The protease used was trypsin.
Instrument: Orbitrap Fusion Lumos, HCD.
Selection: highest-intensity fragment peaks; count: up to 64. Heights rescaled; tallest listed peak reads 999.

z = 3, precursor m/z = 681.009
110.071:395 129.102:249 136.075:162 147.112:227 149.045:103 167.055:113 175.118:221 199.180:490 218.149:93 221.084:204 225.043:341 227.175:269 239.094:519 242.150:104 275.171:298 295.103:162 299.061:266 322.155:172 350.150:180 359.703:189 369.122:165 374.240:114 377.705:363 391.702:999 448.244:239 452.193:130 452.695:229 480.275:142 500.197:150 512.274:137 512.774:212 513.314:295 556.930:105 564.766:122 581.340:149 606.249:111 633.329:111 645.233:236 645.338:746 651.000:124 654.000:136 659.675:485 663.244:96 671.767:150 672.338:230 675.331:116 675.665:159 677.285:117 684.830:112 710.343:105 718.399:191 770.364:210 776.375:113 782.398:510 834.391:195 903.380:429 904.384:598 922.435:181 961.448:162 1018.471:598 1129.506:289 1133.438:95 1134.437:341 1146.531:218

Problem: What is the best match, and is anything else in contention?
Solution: M(ox)REIVHIQGGQCGNQVGAK
ID confidence: almost certain

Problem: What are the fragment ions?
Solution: 147.112 (y1) | 218.149 (y2) | 275.171 (y3) | 374.240 (y4) | 776.375 (y8) | 961.448 (y10) | 1018.471 (y11) | 1146.531 (y12) | 645.338 (b5) | 782.398 (b6) | 391.702 (b6++) | 448.244 (b7++) | 512.274 (b8++) | 633.329 (b11++) | 684.830 (b12++) | 770.364 (b14++) | 834.391 (b15++) | 129.102 (y1-H2O) | 1129.506 (y12-NH3) | 581.340 (b5-CH4SO) | 718.399 (b6-CH4SO) | 659.675 (precursor-CH4SO+++) | 675.331 (precursor-NH3+++) | 110.071 (Imm-H) | 675.665 (precursor-NH3+++ isotope)